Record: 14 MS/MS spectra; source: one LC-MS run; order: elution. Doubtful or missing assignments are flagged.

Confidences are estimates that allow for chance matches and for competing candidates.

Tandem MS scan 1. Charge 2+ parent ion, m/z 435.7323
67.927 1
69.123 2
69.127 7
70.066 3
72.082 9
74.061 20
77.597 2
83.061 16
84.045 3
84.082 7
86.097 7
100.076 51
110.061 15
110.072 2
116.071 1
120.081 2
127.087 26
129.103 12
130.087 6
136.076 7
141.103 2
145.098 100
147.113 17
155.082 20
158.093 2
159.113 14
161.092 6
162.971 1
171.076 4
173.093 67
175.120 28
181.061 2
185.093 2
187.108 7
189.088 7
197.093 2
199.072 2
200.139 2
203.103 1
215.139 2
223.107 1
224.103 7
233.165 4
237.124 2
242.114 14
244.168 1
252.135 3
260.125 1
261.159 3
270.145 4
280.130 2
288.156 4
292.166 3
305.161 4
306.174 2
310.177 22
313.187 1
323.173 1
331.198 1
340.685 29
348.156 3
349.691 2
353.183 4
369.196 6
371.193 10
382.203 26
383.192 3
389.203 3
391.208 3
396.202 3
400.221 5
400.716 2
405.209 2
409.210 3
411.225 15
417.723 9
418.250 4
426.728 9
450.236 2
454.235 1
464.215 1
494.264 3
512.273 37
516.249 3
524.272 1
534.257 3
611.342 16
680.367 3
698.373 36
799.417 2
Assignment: ATSVTTYK (confident, 99%)
Monoisotopic mass: 869.4494 Da; Bond coverage: 7 of 7; Neutral mass: 869.450 Da
Matched peaks: {"y1": 147.113, "y2": 310.177, "y3": 411.225, "y4": 512.273, "y5": 611.342, "y5(2+)": 306.174, "y6": 698.373, "y6(2+)": 349.691, "y7": 799.417, "b2": 173.093, "b3": 260.125, "y1-H2O": 129.103, "y1-NH3": 130.087, "y2-H2O": 292.166, "y4-H2O": 494.264, "y6-H2O": 680.367, "y6-H2O(2+)": 340.685, "y7-H2O(2+)": 391.208, "b2-H2O": 155.082, "b3-H2O": 242.114, "a2": 145.098, "parent-H2O(2+)": 426.728, "internal SV-CO": 159.113, "internal TS-CO": 161.092, "internal TS-H2O": 171.076, "internal TT-H2O": 185.093, "internal SV": 187.108, "internal TS": 189.088, "internal TT": 203.103, "internal TSV-H2O": 270.145, "internal TSV": 288.156, "internal TSVT": 389.203, "immonium V": 72.082, "immonium T": 74.061, "immonium K-NH3": 84.082, "immonium Y": 136.076}

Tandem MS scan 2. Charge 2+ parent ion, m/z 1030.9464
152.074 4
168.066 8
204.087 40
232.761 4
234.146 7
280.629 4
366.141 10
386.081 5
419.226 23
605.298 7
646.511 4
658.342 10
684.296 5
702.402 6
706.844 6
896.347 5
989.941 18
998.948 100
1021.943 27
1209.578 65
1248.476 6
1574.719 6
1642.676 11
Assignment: ESTTSEQSARM(+15.99)TAMDNASK (unlikely, 35%); else ESTTSEQSARMTAM(+15.99)DNASK (unlikely, 20%)
The doubt is over which residue is modified.
Neutral mass: 2059.878 Da
Matched peaks (top candidate): {"y2": 234.146, "y4": 419.226, "b15": 1642.676, "parent-CH4SO(2+)": 998.948, "parent-H2O(2+)": 1021.943}

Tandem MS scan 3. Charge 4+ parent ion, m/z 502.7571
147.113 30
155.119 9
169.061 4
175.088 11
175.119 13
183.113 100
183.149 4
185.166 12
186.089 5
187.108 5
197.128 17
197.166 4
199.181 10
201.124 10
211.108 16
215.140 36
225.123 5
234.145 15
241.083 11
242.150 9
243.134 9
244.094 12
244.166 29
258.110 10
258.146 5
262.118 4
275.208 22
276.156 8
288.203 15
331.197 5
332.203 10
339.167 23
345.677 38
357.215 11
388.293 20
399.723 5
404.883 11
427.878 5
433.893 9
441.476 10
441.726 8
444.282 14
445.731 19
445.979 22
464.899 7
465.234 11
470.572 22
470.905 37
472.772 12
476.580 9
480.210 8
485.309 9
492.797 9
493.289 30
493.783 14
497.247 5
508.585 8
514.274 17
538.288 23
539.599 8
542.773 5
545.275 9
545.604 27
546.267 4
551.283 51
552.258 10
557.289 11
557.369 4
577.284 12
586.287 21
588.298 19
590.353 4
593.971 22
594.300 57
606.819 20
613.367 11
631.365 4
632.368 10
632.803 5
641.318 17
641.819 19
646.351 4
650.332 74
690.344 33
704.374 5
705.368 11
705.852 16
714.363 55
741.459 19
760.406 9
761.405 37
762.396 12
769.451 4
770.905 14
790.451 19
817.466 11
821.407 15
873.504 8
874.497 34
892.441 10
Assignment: (-17.03)-QVQEIQSHMGRLERADK (confident, 99%)
Monoisotopic mass: 2006.9956 Da; Bond coverage: 9 of 16; Neutral mass: 2006.999 Da
Matched peaks: {"y1": 147.113, "y8(2+)": 472.772, "y9(2+)": 538.288, "y10(2+)": 606.819, "y10(3+)": 404.883, "y11(2+)": 650.332, "y11(3+)": 433.893, "y12(2+)": 714.363, "y12(3+)": 476.580, "y13(2+)": 770.905, "y13(3+)": 514.274, "y14(3+)": 557.289, "b2": 211.108, "b3": 339.167, "y11-NH3(2+)": 641.819, "y12-H2O(2+)": 705.368, "y12-NH3(2+)": 705.852, "y13-NH3(2+)": 762.396, "b10-H2O(2+)": 552.258, "a2": 183.113}

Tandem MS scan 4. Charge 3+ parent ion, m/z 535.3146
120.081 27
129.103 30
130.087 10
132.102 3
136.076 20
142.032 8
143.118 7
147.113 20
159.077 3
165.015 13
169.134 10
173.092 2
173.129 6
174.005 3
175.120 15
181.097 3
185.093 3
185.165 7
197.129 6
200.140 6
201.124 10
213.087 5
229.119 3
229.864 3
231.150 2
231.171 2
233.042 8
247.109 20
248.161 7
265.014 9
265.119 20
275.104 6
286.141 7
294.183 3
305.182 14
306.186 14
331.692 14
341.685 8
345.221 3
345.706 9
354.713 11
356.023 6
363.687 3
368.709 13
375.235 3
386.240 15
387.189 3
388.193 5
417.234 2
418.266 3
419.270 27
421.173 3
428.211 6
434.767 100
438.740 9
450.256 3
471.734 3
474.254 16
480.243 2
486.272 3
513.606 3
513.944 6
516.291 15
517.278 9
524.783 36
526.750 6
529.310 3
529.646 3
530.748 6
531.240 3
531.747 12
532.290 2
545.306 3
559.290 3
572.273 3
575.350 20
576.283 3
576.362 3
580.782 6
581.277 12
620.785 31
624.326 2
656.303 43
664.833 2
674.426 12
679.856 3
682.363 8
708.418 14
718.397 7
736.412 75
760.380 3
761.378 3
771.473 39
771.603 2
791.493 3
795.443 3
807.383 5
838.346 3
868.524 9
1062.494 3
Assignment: ESLRLHPPVTVISR (confident, 99%)
Monoisotopic mass: 1602.9206 Da; Bond coverage: 7 of 13; Neutral mass: 1602.922 Da
Matched peaks: {"y1": 175.120, "y3": 375.235, "y5": 575.350, "y6": 674.426, "y7": 771.473, "y7(2+)": 386.240, "y8": 868.524, "y8(2+)": 434.767, "b4": 486.272, "b6": 736.412, "b6(2+)": 368.709, "b7(2+)": 417.234, "b6-H2O": 718.397, "a6": 708.418, "parent-H2O(3+)": 529.310, "parent-NH3(3+)": 529.646, "internal PPV": 294.183}

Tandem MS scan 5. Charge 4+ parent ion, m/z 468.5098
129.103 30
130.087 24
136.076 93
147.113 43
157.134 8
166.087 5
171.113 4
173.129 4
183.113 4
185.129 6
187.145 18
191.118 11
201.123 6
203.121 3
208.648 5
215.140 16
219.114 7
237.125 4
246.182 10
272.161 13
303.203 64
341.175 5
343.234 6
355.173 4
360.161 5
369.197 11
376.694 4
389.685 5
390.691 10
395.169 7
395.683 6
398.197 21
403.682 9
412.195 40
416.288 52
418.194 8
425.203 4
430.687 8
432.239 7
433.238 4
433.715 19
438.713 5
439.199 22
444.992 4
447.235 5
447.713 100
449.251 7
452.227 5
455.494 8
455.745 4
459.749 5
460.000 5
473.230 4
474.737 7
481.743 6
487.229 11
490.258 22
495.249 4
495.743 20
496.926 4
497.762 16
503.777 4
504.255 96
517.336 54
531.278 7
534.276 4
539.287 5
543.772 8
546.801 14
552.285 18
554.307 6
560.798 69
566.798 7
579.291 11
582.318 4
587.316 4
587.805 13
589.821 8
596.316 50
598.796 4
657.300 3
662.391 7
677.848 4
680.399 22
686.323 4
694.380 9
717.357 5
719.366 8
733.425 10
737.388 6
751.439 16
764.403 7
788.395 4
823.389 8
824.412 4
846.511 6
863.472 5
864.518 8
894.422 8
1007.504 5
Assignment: NGQTREHALLAYTLGVK (confident, 99%)
Monoisotopic mass: 1870.0061 Da; Bond coverage: 11 of 16; Neutral mass: 1870.010 Da
Matched peaks: {"y1": 147.113, "y2": 246.182, "y3": 303.203, "y4": 416.288, "y4(2+)": 208.648, "y5": 517.336, "y6": 680.399, "y7": 751.439, "y8": 864.518, "b6": 686.323, "b7": 823.389, "b7(2+)": 412.195, "b8": 894.422, "b8(2+)": 447.713, "b9": 1007.504, "b9(2+)": 504.255, "b10(2+)": 560.798, "b11(2+)": 596.316, "b12(2+)": 677.848, "y1-H2O": 129.103, "y1-NH3": 130.087, "y6-H2O": 662.391, "y7-H2O": 733.425, "y8-H2O": 846.511, "b7-NH3(2+)": 403.682, "b8-H2O(2+)": 438.713, "b8-NH3(2+)": 439.199, "b9-H2O(2+)": 495.249, "b9-NH3(2+)": 495.743, "b10-NH3(2+)": 552.285, "b11-H2O(2+)": 587.316, "b11-NH3(2+)": 587.805, "b13-H2O(2+)": 719.366, "internal AL-CO": 157.134, "internal LG": 171.113, "internal AL": 185.129, "internal TL-CO": 187.145, "internal TL": 215.140, "internal TLG": 272.161, "immonium Y": 136.076}

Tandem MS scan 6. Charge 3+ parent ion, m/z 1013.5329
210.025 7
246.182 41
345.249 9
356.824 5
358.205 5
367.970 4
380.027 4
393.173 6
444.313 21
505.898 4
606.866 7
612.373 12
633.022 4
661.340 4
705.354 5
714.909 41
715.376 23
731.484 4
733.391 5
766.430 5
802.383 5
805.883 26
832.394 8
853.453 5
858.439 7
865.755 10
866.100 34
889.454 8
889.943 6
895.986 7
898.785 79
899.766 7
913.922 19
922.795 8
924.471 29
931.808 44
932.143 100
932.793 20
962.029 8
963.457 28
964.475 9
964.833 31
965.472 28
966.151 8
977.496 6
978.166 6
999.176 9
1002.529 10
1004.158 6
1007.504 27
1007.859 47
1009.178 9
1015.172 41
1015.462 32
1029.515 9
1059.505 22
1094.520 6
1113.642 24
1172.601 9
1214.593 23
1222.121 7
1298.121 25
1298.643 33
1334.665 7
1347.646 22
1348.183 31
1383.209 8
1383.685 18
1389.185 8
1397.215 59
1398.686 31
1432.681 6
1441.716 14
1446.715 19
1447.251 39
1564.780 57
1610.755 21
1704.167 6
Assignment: YYLRVSTVTTHSSDSEVPSRVTEVVVK (probable, 90%)
Monoisotopic mass: 3037.5720 Da; Bond coverage: 10 of 26; Neutral mass: 3037.577 Da
Matched peaks: {"y2": 246.182, "y3": 345.249, "y4": 444.313, "y10": 1113.642, "y11(2+)": 606.866, "y13(2+)": 714.909, "y22(2+)": 1172.601, "y23(2+)": 1222.121, "b11(2+)": 661.340, "b14": 1610.755, "b14(2+)": 805.883, "b16(2+)": 913.922, "b17(2+)": 963.457, "b23(2+)": 1298.121, "b24(2+)": 1347.646, "b25(2+)": 1397.215, "b26(2+)": 1446.715, "y25-NH3(2+)": 1348.183, "parent-H2O(3+)": 1007.504, "parent-NH3(3+)": 1007.859}

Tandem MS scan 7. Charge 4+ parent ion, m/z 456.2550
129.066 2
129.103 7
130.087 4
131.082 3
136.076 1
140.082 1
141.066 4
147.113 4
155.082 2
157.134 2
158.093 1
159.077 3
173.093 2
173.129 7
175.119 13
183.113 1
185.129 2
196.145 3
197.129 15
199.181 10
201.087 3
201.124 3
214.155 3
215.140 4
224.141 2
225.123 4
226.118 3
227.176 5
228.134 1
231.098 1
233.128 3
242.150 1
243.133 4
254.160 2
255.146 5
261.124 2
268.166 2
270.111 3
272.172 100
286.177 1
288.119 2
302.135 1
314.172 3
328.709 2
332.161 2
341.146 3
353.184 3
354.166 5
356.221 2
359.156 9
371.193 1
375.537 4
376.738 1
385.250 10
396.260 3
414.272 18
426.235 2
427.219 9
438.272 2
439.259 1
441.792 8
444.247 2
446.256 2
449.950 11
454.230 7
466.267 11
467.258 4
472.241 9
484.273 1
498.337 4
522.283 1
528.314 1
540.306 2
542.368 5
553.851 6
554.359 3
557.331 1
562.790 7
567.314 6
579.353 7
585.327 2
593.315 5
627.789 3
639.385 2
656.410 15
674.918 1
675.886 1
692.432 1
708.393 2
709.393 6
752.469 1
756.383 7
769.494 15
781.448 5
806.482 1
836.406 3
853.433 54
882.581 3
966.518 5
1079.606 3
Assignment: GTEAIIIPYALHRDPR (confident, 99%)
Monoisotopic mass: 1820.9897 Da; Bond coverage: 8 of 15; Neutral mass: 1820.991 Da
Matched peaks: {"y1": 175.119, "y2": 272.172, "y9(3+)": 375.537, "y11(2+)": 675.886, "b2": 159.077, "b3": 288.119, "b4": 359.156, "b5": 472.241, "b6": 585.327, "y1-NH3": 158.093, "y2-H2O": 254.160, "y2-NH3": 255.146, "b2-H2O": 141.066, "b3-H2O": 270.111, "b4-H2O": 341.146, "b5-H2O": 454.230, "b6-H2O": 567.314, "a2": 131.082, "a5": 444.247, "a6": 557.331, "internal TEA": 302.135, "internal EAI": 314.172, "internal PYA": 332.161, "internal LHRD": 522.283, "immonium Y": 136.076}
Apparently also in the isolation window: QLELILNKPGLK, charge 3, m/z 455.96; its peaks: y1 147.113, b2 242.150, b3 371.193, y4 414.272, y5 542.368, y6 656.410, y7 769.494, y8 882.581

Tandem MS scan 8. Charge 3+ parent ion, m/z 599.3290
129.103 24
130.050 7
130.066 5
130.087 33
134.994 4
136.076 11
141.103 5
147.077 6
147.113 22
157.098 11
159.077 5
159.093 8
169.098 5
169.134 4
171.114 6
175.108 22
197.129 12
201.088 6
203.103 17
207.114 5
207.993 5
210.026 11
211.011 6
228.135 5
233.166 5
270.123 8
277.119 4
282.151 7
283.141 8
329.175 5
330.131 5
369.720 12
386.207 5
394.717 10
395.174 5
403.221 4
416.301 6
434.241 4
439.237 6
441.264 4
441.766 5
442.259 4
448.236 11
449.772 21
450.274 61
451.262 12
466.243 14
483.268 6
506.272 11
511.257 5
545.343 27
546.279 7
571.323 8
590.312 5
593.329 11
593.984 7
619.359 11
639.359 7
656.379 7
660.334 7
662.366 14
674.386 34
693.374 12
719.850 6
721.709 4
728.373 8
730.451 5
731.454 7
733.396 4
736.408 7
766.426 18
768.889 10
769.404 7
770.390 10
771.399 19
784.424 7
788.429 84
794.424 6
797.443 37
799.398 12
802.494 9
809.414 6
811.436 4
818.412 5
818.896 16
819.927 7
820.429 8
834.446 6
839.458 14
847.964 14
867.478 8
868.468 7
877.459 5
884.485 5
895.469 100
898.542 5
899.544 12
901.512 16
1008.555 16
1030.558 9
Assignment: TTFRIFEINEERLK (confident, 99%)
Monoisotopic mass: 1794.9628 Da; Bond coverage: 12 of 13; Neutral mass: 1794.965 Da
Matched peaks: {"y1": 147.113, "y3": 416.301, "y4": 545.343, "y5": 674.386, "y6": 788.429, "y6(2+)": 394.717, "y7": 901.512, "y7(2+)": 451.262, "y8": 1030.558, "y12(2+)": 797.443, "y13(2+)": 847.964, "b2": 203.103, "b4": 506.272, "b5": 619.359, "b6": 766.426, "b7": 895.469, "b7(2+)": 448.236, "b8": 1008.555, "b12(2+)": 768.889, "y1-H2O": 129.103, "y1-NH3": 130.087, "y5-H2O": 656.379, "y6-NH3": 771.399, "y6-NH3(2+)": 386.207, "y7-NH3": 884.485, "y7-H2O(2+)": 442.259, "y13-NH3(2+)": 839.458, "b7-H2O": 877.459, "b7-H2O(2+)": 439.237, "a2": 175.108, "a7": 867.478, "parent-H2O(3+)": 593.329, "internal IN": 228.135, "internal FE": 277.119}

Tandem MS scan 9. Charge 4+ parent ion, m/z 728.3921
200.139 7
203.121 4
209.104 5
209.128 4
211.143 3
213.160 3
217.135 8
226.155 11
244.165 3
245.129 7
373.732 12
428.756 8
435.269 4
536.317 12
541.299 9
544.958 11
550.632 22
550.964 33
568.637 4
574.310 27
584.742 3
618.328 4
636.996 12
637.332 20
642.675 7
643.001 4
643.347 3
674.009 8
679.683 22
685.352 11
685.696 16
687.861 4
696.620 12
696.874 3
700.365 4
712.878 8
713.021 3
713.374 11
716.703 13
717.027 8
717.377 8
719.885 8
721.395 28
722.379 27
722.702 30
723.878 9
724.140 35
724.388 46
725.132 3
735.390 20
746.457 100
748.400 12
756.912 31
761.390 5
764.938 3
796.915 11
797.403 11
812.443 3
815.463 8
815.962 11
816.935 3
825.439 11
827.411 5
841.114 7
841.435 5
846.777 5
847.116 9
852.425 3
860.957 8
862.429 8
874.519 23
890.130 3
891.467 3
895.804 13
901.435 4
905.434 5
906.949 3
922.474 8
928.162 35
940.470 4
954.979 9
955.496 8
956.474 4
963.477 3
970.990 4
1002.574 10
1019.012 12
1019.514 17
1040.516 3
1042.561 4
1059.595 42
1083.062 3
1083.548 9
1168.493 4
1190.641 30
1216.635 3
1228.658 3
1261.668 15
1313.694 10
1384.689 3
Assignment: KPFTEVIRANIGDAHAMGQQPITFLR (confident, 99%)
Monoisotopic mass: 2909.5334 Da; Bond coverage: 14 of 25; Neutral mass: 2909.539 Da
Matched peaks: {"y3": 435.269, "y4": 536.317, "y6": 746.457, "y6(2+)": 373.732, "y7": 874.519, "y8": 1002.574, "y9": 1059.595, "y10": 1190.641, "y11": 1261.668, "y13(2+)": 735.390, "y23(3+)": 846.777, "y24(3+)": 895.804, "y25(3+)": 928.162, "b2": 226.155, "b7": 815.463, "b13(2+)": 721.395, "b14(2+)": 756.912, "b15(2+)": 825.439, "b15(3+)": 550.632, "b16(2+)": 860.957, "b16(3+)": 574.310, "b18(2+)": 954.979, "b18(3+)": 636.996, "b19(2+)": 1019.012, "b19(3+)": 679.683, "b20(2+)": 1083.062, "b20(3+)": 722.379, "y7-H2O(2+)": 428.756, "y9-NH3": 1042.561, "b2-NH3": 209.128, "b6-NH3": 685.352, "b13-NH3(2+)": 712.878, "b14-NH3(2+)": 748.400, "b15-NH3(2+)": 816.935, "parent-H2O(4+)": 723.878, "parent-NH3(4+)": 724.140, "internal AH": 209.104, "internal PI": 211.143, "internal VI": 213.160, "internal PF-CO": 217.135, "internal PF": 245.129, "b15(3+) iso1": 550.964, "b18(3+) iso1": 637.332, "b13-NH3(2+) iso1": 713.374, "parent-NH3(4+) iso1": 724.388, "y23(3+) iso1": 847.116, "b19(2+) iso1": 1019.514}

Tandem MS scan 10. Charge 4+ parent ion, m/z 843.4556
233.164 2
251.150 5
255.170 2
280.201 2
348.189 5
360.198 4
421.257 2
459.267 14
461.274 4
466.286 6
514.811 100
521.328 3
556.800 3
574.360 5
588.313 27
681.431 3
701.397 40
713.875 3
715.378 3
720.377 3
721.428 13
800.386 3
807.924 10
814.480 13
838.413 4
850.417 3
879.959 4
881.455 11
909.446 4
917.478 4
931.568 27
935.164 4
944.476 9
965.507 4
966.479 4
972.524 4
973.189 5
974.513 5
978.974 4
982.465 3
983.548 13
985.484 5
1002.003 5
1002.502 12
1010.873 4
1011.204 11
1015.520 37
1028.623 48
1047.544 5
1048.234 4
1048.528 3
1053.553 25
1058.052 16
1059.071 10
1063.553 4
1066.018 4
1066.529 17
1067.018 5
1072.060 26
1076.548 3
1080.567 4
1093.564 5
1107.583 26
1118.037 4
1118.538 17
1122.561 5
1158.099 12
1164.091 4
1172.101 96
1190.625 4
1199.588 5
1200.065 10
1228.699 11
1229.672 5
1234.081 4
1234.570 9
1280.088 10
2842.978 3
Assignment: VLQDIRLNC(+57.02)VNTFRENGIAEPPIFLLSNK (probable, 95%)
Monoisotopic mass: 3369.7867 Da; Bond coverage: 14 of 28; Neutral mass: 3369.793 Da
Matched peaks: {"y3": 348.189, "y4": 461.274, "y5": 574.360, "y6": 721.428, "y8": 931.568, "y8(2+)": 466.286, "y9": 1028.623, "y9(2+)": 514.811, "y11": 1228.699, "y25(3+)": 972.524, "y26(3+)": 1010.873, "y27(3+)": 1053.553, "b9(2+)": 556.800, "b12(2+)": 713.875, "b17(2+)": 1015.520, "b18(2+)": 1072.060, "b19(2+)": 1107.583, "b20(2+)": 1172.101, "b18-NH3(2+)": 1063.553, "y26(3+) iso1": 1011.204}

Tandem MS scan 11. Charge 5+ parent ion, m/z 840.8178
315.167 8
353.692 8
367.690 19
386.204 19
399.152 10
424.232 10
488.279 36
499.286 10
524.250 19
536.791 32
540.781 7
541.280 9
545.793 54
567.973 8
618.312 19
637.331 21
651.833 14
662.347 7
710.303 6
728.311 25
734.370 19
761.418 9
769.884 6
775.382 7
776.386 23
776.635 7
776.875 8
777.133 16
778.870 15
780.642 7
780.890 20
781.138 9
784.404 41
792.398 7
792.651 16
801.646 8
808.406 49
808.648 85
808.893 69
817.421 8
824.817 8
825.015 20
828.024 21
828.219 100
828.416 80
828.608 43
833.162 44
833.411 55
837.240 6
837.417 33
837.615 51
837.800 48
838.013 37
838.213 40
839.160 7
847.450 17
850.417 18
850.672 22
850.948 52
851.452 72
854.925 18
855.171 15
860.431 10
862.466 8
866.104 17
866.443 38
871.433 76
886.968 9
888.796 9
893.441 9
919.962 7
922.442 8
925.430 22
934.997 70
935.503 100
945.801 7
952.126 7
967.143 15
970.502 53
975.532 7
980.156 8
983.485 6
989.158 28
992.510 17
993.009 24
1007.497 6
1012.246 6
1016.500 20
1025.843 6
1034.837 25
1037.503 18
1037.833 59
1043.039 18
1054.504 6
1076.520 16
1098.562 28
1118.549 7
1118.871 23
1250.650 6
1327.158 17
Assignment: RNPQTHLKDPDM(+15.99)VWDFWSLRPESLHQVSFLFSDR (probable, 90%)
Monoisotopic mass: 4199.0436 Da; Bond coverage: 14 of 33; Neutral mass: 4199.053 Da
Matched peaks: {"y4": 524.250, "y5": 637.331, "y6": 784.404, "y7": 871.433, "y8": 970.502, "y9": 1098.562, "y10(2+)": 618.312, "y25(3+)": 1037.503, "y27(3+)": 1118.549, "b6": 734.370, "b6(2+)": 367.690, "b7": 847.450, "b7(2+)": 424.232, "b8(2+)": 488.279, "b9(2+)": 545.793, "b11(2+)": 651.833, "b15(2+)": 925.430, "b22(3+)": 922.442, "b24(3+)": 989.158, "b25(3+)": 1034.837, "y9-H2O(2+)": 540.781, "y9-NH3(2+)": 541.280, "b9-H2O(2+)": 536.791, "parent-CH4SO(5+)": 828.024, "parent-NH3(5+)": 837.417, "internal QVS": 315.167, "parent-NH3(5+) iso1": 837.615, "y25(3+) iso1": 1037.833}

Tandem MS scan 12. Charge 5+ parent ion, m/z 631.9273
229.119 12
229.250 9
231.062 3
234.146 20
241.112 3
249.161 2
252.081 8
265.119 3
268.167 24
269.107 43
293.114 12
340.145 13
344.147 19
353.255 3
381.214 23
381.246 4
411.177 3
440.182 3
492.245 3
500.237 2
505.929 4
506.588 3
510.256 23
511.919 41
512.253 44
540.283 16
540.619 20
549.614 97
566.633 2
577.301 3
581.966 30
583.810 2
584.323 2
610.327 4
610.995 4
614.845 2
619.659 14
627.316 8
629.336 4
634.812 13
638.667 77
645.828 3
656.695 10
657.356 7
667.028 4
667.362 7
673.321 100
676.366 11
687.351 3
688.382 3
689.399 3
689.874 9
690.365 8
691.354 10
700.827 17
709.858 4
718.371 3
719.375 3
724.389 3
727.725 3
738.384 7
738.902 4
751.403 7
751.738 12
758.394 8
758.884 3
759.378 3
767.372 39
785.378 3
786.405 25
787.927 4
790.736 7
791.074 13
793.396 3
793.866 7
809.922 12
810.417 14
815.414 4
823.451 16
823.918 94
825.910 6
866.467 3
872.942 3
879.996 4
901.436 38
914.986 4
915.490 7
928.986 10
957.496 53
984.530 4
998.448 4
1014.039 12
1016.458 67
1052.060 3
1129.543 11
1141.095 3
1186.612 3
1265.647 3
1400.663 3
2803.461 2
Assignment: MHAAYIRPGGVHQDLPLGLLDDIYEFSK (confident, 99%)
Monoisotopic mass: 3154.5910 Da; Bond coverage: 18 of 27; Neutral mass: 3154.600 Da
Matched peaks: {"y2": 234.146, "y3": 381.214, "y4": 510.256, "y5": 673.321, "y6": 786.405, "y7": 901.436, "y8": 1016.458, "y9": 1129.543, "b2": 269.107, "b3": 340.145, "b11(2+)": 577.301, "b12(2+)": 645.828, "b13(2+)": 709.858, "b14(2+)": 767.372, "b14(3+)": 511.919, "b15(2+)": 823.918, "b15(3+)": 549.614, "b16(3+)": 581.966, "b17(2+)": 928.986, "b17(3+)": 619.659, "b18(2+)": 957.496, "b18(3+)": 638.667, "b19(2+)": 1014.039, "b19(3+)": 676.366, "b22(3+)": 790.736, "y4-H2O": 492.245, "y8-H2O": 998.448, "a2": 241.112, "internal DL": 229.119, "internal DD": 231.062, "internal YE-CO": 265.119, "internal PLG": 268.167, "internal YE": 293.114, "internal LDD": 344.147, "internal YEF": 440.182, "b14(3+) iso1": 512.253, "b22(3+) iso1": 791.074}

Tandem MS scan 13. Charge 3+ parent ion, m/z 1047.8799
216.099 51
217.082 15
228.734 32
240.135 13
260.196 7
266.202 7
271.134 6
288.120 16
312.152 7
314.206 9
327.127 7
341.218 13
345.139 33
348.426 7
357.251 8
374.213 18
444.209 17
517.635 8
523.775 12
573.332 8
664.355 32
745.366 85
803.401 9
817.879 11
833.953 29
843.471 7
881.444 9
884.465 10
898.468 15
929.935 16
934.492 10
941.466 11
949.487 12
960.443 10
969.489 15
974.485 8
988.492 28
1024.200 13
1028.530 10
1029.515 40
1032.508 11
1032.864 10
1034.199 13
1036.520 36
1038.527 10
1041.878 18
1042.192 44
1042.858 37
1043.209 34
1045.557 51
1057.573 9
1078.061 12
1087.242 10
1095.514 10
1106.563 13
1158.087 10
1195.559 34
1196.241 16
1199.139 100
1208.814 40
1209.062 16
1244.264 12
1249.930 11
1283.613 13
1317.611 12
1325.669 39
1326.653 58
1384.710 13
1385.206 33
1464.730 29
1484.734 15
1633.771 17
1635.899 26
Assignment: GRMTLADIERIAPLEEGMLPFNLAEAQR (probable, 90%)
Monoisotopic mass: 3140.6111 Da; Bond coverage: 8 of 27; Neutral mass: 3140.618 Da
Matched peaks: {"y3": 374.213, "y9": 1045.557, "y19(2+)": 1078.061, "y21(2+)": 1199.139, "y26(2+)": 1464.730, "b7": 745.366, "b12(2+)": 664.355, "b15(2+)": 833.953, "b16(2+)": 898.468, "b25(2+)": 1384.710, "y9-NH3": 1028.530, "b9-H2O": 969.489, "parent-H2O(3+)": 1041.878, "parent-NH3(3+)": 1042.192, "b25(2+) iso1": 1385.206}

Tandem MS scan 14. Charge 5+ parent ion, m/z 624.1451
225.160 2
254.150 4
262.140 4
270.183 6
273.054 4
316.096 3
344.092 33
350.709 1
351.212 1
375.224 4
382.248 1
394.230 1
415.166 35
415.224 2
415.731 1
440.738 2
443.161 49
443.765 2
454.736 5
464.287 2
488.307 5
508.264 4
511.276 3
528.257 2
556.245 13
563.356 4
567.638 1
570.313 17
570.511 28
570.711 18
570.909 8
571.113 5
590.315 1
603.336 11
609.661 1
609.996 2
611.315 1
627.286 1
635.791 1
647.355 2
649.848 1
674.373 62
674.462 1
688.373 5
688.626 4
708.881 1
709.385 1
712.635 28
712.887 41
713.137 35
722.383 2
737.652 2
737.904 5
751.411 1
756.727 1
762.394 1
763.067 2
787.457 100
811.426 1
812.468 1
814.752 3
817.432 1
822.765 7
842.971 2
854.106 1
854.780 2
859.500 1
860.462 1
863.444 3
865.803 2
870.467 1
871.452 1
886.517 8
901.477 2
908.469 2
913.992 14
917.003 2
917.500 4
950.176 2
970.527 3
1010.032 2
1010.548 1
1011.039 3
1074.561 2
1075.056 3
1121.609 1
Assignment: AVVPGVKPQDWISAARVLVDGEEHVGFLK (probable, 90%)
Monoisotopic mass: 3115.6819 Da; Bond coverage: 11 of 28; Neutral mass: 3115.689 Da
Matched peaks: {"y4": 464.287, "y5": 563.356, "y6(2+)": 350.709, "y9(2+)": 508.264, "y16(2+)": 870.467, "y17(2+)": 913.992, "y17(3+)": 609.661, "y18(2+)": 970.527, "y18(3+)": 647.355, "y19(3+)": 709.385, "y22(3+)": 822.765, "y25(3+)": 917.500, "y26(5+)": 570.313, "b3": 270.183, "y13-NH3(2+)": 712.887, "b9-NH3": 859.500, "b15-H2O(2+)": 751.411, "y26(5+) iso1": 570.511, "y26(5+) iso2": 570.711, "y26(5+) iso3": 570.909, "y17(3+) iso1": 609.996}

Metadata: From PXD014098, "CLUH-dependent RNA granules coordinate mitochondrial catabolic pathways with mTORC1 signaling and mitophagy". Species sampled: Mus musculus. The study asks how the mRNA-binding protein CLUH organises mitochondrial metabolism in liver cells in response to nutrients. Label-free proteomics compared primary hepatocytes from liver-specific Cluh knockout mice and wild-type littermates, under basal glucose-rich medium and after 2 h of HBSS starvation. Conditions of this sample: material: primary hepatocytes; genotype: liver-specific Cluh knockout. The peptides come from proteins digested with trypsin. Instrument: Q Exactive, HCD.